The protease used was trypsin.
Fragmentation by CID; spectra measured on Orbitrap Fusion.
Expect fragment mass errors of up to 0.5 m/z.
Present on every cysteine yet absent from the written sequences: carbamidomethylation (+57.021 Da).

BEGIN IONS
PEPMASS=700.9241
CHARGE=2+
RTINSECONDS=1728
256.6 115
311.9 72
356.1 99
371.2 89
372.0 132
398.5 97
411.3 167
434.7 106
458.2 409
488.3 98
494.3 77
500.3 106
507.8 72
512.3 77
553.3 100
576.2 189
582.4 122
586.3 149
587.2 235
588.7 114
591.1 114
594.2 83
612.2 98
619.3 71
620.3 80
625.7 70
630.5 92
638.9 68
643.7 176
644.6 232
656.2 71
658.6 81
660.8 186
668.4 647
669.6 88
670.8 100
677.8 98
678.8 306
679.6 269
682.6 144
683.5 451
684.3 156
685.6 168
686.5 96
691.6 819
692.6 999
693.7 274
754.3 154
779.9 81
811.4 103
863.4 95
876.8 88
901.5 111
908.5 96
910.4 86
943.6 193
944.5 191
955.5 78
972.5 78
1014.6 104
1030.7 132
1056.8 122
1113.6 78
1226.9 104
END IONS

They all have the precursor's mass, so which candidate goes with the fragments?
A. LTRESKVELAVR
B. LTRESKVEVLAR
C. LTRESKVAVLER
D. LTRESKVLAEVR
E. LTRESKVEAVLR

The answer is E. Matched b and y ions stand at 12 for A, 11 for B, 9 for C, 9 for D and 14 for E.

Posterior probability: 0.99
Fragment matches:
mz,ion
691.6,precursor-H2O²⁺
458.2,y4
587.2,y5 or b5
943.6,b8
1030.7,y9
901.5,y8
500.3,b4
1014.6,b9
371.2,b3
1113.6,b10
507.8,b9²⁺